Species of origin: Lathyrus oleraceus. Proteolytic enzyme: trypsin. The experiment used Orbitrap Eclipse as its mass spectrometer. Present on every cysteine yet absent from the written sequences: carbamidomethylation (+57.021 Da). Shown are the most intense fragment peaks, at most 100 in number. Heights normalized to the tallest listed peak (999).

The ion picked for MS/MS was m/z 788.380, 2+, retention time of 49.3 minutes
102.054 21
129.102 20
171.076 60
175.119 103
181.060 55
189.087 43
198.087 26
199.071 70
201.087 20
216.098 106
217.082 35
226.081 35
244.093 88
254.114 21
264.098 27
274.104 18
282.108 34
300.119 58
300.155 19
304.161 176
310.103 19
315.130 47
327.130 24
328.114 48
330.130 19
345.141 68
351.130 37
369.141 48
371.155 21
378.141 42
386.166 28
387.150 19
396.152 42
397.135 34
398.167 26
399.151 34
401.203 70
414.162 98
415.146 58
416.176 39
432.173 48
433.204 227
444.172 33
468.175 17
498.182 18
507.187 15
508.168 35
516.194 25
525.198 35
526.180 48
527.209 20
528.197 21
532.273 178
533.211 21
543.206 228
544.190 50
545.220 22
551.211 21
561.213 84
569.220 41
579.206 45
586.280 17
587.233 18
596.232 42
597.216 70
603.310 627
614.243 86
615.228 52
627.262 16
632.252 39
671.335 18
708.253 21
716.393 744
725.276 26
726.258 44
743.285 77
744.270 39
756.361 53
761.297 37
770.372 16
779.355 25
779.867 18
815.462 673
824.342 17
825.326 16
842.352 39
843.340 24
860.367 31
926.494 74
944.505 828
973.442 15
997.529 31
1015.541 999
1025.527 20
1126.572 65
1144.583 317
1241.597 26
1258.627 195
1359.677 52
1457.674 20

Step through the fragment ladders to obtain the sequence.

Precursor m/z 788.380, charge 2+, neutral mass 1574.745 Da.

y ions: C-terminus first, starting mass water plus a proton (19.018):
y1 175.119: +156.101 = R
y2 304.161: +129.042 = E
y3 433.204: +129.043 = E
y4 532.273: +99.069 = V
y5 603.310: +71.037 = A
y6 716.393: +113.083 = L/I
y7 815.462: +99.069 = V
y8 944.505: +129.043 = E
y9 1015.541: +71.036 = A
y10 1144.583: +129.042 = E
y11 1258.627: +114.044 = N
y12 1359.677: +101.050 = T
Interval from the last y ion to the full peptide (MH+): 216.08 = possibly D + T, or E + S (order not shown)

b series read N-terminus first; origin at a proton (1.007):
b2 217.082: +216.075 = possibly D + T, or E + S (order not shown)
b4 432.173: +215.091 = possibly N + T, or Q + S (order not shown)
b5 561.213: +129.040 = E
b6 632.252: +71.039 = A
b7 761.297: +129.045 = E
b8 860.367: +99.070 = V
b9 973.442: +113.075 = L/I

Result: [216.075 Da]TNEAEVLAVEER, incomplete where a mass is shown. L = Leu or Ile.

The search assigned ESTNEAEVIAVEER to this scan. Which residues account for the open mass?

216.075: ES, 216.075 by calculation
The peptide's calculated mass is 1574.742 Da.

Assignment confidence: 99%
Peak assignments: 175.12 y1, 304.16 y2, 433.20 y3, 532.27 y4, 603.31 y5, 716.39 y6, 815.46 y7, 944.51 y8, 1015.54 y9, 1144.58 y10, 1258.63 y11, 1359.68 y12, 217.08 b2, 432.17 b4, 561.21 b5, 632.25 b6, 761.30 b7, 860.37 b8, 973.44 b9, 416.18 y3-NH3, 586.28 y5-NH3, 926.49 y8-H2O, 997.53 y9-H2O, 1126.57 y10-H2O, 1241.60 y11-NH3, 671.34 y12-H2O++, 199.07 b2-H2O, 300.12 b3-H2O, 414.16 b4-H2O, 415.15 b4-NH3, 543.21 b5-H2O, 544.19 b5-NH3, 614.24 b6-H2O, 615.23 b6-NH3, 743.29 b7-H2O, 744.27 b7-NH3, 842.35 b8-H2O, 843.34 b8-NH3, 102.05 a1, 189.09 a2, 779.87 prec-NH3++, 198.09 int(TN-H2O), 201.09 int(EA), 216.10 int(TN), 226.08 int(NE-H2O), 244.09 int(NE), 300.16 int(AEV), 315.13 int(NEA), 327.13 int(TNE-H2O), 330.13 int(EAE), 345.14 int(TNE), 444.17 int(NEAE)